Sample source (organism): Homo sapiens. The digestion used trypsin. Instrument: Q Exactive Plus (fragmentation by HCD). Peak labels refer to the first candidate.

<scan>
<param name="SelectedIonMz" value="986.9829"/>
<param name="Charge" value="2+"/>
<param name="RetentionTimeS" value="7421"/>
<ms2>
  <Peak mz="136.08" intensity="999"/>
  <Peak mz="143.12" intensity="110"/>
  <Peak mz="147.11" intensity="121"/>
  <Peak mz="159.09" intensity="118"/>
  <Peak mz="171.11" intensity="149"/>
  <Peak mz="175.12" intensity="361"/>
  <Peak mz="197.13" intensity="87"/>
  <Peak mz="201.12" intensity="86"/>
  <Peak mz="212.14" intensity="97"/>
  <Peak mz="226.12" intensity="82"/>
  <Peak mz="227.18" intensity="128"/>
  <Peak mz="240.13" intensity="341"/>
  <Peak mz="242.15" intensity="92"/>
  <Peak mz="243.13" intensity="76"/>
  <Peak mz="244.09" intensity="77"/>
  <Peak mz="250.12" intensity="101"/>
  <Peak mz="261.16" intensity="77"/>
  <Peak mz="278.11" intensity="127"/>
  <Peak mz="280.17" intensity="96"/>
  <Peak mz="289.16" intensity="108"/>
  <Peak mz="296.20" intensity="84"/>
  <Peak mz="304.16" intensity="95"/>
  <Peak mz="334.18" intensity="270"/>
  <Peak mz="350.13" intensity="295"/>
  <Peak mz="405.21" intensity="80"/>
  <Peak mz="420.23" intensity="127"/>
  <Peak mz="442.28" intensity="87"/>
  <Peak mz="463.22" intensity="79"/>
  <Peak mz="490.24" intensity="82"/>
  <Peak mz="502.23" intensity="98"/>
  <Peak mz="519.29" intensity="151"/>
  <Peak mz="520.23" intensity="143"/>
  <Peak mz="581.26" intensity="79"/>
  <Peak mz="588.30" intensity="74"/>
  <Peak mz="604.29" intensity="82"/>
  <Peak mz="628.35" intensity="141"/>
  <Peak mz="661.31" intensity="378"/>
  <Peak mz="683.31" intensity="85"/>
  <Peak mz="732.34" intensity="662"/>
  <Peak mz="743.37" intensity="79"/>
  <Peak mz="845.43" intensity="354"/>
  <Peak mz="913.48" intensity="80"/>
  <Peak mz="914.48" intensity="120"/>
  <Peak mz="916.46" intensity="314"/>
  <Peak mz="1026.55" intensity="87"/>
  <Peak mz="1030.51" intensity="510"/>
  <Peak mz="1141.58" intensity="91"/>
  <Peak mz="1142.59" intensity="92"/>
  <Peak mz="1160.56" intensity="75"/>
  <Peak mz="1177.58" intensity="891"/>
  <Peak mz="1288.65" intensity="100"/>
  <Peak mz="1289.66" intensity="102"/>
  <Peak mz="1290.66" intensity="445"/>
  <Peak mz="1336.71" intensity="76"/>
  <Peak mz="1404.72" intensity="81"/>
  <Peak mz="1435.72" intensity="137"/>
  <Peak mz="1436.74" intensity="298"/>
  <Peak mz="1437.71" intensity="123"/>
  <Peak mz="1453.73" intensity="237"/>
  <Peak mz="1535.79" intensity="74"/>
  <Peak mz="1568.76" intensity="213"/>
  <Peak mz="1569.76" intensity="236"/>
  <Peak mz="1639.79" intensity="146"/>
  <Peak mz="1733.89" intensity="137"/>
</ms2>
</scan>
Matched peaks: 136.08 Imm-Y, 1177.58 y10, 732.34 y6, 1030.51 y9, 1290.66 y11, 661.31 y5, 175.12 y1, 845.43 y7, 916.46 y8, 350.13 internal-YAD, 334.18 b3, 1453.73 y12, 1569.76 y13 M+1, 1568.76 y13, 171.11 b2, 1639.79 y14, 1435.72 y12-18, 159.09 Imm-W, 143.12 a2, 502.23 b5-18, 304.16 y2, 242.15 internal-IAG, 683.31 b6, 490.24 y3, 604.29 y4, 405.21 b4, 463.22 internal-LYAD, 261.16 internal-LF, 1160.56 y10-17
Peptide call: GLYADYLFNAIAGNWER (0.99)
Modifications: none | Chemical formula: C92H129N23O26 | Calculated mass: 1971.9479 Da | Matched intensity: 66% | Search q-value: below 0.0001 | Neutral mass: 1971.951 Da | Stretches of unproven order: G1-L2